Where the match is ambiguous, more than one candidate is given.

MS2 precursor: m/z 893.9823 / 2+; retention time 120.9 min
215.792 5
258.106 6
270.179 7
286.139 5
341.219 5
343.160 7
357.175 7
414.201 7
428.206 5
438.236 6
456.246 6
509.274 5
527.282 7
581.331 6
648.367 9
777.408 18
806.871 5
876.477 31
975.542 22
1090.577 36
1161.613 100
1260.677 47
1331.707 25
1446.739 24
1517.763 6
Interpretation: LGVADAVADVVETGTTLR [secure]
Modifications: none
Precursor mass error: +1.6 ppm
Intensity explained: 93%
Bonds covered: 10 of 17
Source protein: ATP phosphoribosyltransferase (hisG, A0AAJ5VED9)
Peak annotations: y11 = 1161.613, y12 = 1260.677, y10 = 1090.577, y8 = 876.477, y13 = 1331.707, y14 = 1446.739, y9 = 975.542, y7 = 777.408, y6 = 648.367, b3 = 270.179, int(GVAD) = 343.160, b6 = 527.282, int(VADA) = 357.175, int(ADA) = 258.106, b5-H2O = 438.236, b5 = 456.246, y15 = 1517.763, int(VAD) = 286.139, b6-H2O = 509.274, b4 = 341.219

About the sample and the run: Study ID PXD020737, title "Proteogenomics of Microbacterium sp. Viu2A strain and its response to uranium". The biological source of the sample is Microbacterium sp. Experimental condition: strain: Viu2A. The protease here was trypsin. Source instrument: Q Exactive HF.